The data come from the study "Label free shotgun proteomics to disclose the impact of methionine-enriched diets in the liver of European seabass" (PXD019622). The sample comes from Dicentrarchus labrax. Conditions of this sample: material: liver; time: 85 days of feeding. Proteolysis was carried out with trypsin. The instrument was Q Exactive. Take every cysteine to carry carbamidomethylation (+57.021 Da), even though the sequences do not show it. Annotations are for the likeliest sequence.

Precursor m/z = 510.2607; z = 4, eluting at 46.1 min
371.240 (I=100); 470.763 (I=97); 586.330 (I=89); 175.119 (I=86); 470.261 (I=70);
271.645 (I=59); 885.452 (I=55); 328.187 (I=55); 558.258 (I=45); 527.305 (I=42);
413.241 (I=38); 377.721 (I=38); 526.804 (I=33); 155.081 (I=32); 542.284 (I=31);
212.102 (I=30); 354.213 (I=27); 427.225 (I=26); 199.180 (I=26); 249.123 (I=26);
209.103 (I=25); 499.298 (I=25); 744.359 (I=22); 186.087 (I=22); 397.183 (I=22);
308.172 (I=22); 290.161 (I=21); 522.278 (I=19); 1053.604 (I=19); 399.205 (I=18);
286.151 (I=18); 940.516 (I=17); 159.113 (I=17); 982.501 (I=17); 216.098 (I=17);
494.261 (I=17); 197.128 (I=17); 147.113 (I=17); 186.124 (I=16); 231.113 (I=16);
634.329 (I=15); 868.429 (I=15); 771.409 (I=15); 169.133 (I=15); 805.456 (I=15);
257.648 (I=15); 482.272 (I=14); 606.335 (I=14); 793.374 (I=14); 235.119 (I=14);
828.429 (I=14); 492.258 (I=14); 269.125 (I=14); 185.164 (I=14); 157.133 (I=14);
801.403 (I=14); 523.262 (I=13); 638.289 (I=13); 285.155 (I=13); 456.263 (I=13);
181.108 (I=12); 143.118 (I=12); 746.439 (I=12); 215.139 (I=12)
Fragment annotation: y1 +R (175.119); y4 +NAY (523.262); y5 +D (638.289); b4 (522.278); b7++ +PPH (427.225); b7+++ (285.155)
Likeliest peptide: RHEVPPHIYSIADNAYR
Confidence: 90%
Calculated mass: 2037.0181 Da; Explained intensity: 10%; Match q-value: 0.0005; Protein match: Myosin heavy chain 11 (myh11a, A0A8C4HLP8); Residues: 146-162; Order not shown by the fragments: R1-V4, P5-H7, I8-A12, N14-Y16
Probable co-eluting peptide: HAVPHLVANLPGGGQSQPVR (4+), giving b2 (209.103); b3 (308.172); y3 (371.240); y4 (499.298); b5 (542.284); y5 (586.330); y7 (771.409); y8 (828.429); y9 (885.452); y10 (982.501)